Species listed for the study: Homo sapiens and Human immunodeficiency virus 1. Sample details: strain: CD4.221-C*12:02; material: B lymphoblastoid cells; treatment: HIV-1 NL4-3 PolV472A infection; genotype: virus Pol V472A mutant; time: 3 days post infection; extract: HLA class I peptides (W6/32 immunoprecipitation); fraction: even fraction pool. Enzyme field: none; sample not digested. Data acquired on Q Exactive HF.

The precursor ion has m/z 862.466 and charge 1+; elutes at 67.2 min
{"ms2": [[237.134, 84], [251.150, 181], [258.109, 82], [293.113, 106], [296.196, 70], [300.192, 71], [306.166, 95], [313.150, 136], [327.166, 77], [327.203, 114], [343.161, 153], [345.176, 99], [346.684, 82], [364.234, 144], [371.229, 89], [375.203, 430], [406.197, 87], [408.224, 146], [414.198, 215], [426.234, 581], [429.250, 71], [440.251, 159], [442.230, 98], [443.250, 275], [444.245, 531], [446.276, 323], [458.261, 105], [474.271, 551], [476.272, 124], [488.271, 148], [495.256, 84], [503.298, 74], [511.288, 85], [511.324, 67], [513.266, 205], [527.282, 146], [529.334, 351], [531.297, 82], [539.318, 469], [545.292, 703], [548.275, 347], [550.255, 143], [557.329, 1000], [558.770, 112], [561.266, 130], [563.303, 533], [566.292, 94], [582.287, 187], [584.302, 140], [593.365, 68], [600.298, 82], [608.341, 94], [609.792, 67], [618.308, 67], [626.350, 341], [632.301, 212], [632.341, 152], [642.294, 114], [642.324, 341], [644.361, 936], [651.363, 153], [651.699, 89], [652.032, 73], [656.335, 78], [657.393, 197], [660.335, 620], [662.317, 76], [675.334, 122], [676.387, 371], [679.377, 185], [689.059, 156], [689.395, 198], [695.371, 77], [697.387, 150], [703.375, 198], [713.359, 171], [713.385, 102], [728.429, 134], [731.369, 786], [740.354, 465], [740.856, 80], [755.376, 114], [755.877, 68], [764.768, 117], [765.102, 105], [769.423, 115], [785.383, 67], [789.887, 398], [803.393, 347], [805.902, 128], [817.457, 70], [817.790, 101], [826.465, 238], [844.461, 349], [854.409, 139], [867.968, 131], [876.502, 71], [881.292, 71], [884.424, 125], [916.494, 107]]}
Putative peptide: FAVGVGEAL
Match probability: 0.99
Chemical formula: C40H63N9O12; Monoisotopic mass: 861.4596 Da; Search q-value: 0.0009; Taxon: Homo sapiens; Stretches of unproven order: F1-A2
Fragment assignments:
258.11 → int GEA
327.20 → int AVGV
343.16 → int GVGE
375.20 → b4
446.28 → a5
474.27 → b5
488.27 → y5
503.30 → a6
527.28 → y6-H2O
531.30 → b6
545.29 → y6
626.35 → y7-H2O
632.34 → a7
642.32 → b7-H2O
644.36 → y7
660.34 → b7
697.39 → y8-H2O
703.38 → a8
713.36 → b8-H2O
731.37 → b8
844.46 → p-H2O